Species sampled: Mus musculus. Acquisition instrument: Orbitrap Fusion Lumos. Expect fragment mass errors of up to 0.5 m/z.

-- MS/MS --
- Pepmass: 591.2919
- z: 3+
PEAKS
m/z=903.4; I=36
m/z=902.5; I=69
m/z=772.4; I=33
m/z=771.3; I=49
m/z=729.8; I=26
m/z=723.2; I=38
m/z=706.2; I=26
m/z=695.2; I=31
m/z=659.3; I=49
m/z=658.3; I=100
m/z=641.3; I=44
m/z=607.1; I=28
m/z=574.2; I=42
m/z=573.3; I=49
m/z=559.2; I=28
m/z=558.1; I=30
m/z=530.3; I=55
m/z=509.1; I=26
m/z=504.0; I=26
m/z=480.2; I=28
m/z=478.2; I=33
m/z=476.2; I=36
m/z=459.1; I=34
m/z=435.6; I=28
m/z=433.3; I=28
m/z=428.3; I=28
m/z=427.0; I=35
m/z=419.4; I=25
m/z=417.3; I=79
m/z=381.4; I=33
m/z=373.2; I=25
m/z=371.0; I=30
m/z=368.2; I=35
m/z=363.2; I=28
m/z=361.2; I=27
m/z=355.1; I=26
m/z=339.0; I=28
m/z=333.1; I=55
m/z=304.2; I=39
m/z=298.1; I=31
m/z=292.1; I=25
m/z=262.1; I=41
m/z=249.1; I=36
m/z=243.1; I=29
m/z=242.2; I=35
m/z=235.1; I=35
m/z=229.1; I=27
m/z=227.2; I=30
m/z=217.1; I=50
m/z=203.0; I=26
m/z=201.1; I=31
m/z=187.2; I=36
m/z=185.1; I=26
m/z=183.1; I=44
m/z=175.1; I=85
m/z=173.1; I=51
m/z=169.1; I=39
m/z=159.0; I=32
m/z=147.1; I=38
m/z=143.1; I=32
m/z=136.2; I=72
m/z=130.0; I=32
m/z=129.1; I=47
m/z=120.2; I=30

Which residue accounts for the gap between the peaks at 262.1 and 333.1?
Gap 71.0: alanine (A), residue mass 71.0.

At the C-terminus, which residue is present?
It is arginine (R).

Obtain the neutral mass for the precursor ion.
The value is 1770.854 Da, the product of (m/z − 1.00728) and 3.

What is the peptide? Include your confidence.
M(+15.99)NAFSGVM(+15.99)MLQLLER - 95%

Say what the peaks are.
175.1 -> y1 | 304.2 -> y2 | 417.3 -> y3 | 530.3 -> y4 | 658.3 -> y5 | 902.5 -> y7 | 262.1 -> b2 | 333.1 -> b3 | 480.2 -> b4 | 435.6 -> b8^2+ | 558.1 -> b10^2+ | 607.1 -> b6-NH3 | 659.3 -> y5 M+1 | 903.4 -> y7 M+1

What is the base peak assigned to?
Assignment for m/z 658.3: y5, i.e. the last 5 residues (QLLER), charge 1+.

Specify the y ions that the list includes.
y1, y2, y3, y4, y5 and y7.